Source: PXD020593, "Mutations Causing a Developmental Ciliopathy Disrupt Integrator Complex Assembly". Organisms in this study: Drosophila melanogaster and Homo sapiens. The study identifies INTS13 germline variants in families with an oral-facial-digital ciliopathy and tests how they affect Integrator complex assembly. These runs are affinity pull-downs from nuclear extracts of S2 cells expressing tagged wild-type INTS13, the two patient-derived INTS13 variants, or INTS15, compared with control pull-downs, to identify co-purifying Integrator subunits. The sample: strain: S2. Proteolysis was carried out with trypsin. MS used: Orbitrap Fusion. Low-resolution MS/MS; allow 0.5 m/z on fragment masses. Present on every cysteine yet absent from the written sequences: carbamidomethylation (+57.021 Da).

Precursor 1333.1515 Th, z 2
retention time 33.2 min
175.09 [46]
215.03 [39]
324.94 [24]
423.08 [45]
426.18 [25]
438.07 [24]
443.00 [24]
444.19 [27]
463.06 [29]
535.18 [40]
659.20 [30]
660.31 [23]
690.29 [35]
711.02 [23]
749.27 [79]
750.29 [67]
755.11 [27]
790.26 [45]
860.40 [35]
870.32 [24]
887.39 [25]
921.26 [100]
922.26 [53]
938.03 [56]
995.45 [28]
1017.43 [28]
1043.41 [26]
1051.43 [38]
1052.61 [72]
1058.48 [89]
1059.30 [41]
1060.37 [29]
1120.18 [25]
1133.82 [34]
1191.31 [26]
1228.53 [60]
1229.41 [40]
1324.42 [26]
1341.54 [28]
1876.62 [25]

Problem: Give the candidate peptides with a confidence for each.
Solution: TLANYNLNFICLGLHGDYYFTR
Confidence: very high

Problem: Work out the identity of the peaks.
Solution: y7 at 921.26, y8 at 1058.48, y5 at 749.27, y10 at 1228.53, y7 isotope at 922.26, y1 at 175.09, b7 at 790.26, y3 at 423.08, y8 isotope at 1059.30, a5 at 535.18, y10 isotope at 1229.41, b2 at 215.03, b9 at 1051.43, y18 2+ at 1133.82, b6-H2O at 659.20, y16 2+ at 995.45, y11 at 1341.54, y17-H2O 2+ or y17-NH3 2+ at 1043.41, b8-NH3 at 887.39

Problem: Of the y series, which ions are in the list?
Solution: y1, y3, y5, y7, y8, y10, y11, y16 and y18.